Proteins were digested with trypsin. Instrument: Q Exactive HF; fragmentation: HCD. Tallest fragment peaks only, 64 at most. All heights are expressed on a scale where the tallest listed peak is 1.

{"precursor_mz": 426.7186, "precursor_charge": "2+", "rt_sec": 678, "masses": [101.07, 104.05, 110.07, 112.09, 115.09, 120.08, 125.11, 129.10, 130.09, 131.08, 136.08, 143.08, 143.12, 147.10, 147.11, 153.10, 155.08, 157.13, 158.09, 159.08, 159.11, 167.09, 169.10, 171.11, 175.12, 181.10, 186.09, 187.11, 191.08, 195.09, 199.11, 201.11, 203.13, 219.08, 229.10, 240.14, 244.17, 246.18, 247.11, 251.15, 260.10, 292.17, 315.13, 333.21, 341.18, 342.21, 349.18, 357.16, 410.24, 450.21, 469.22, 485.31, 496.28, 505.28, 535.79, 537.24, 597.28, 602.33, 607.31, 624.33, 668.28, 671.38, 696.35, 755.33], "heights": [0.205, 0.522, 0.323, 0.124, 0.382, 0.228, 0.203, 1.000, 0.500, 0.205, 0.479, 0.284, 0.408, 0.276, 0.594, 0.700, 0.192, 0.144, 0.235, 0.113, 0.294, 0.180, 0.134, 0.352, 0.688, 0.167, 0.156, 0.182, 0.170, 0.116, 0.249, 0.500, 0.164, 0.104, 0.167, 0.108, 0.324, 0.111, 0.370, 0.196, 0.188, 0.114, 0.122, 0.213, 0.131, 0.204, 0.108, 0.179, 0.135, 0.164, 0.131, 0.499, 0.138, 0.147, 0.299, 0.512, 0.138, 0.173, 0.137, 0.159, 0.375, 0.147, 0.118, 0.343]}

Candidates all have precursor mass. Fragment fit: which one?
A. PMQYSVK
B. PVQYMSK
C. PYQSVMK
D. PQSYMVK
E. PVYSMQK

A, namely PMQYSVK. Matched b and y ions per candidate: 7 for A, 1 for B, 1 for C, 2 for D and 1 for E.

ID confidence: secure
Marked peaks:
mz,ion
101.07,immonium Q
104.05,immonium M
129.10,y1-H2O
130.09,y1-NH3
136.08,immonium Y
147.11,y1
201.11,a2
229.10,b2
246.18,y2
333.21,y3
357.16,b3
496.28,y4
607.31,y5-NH3
624.33,y5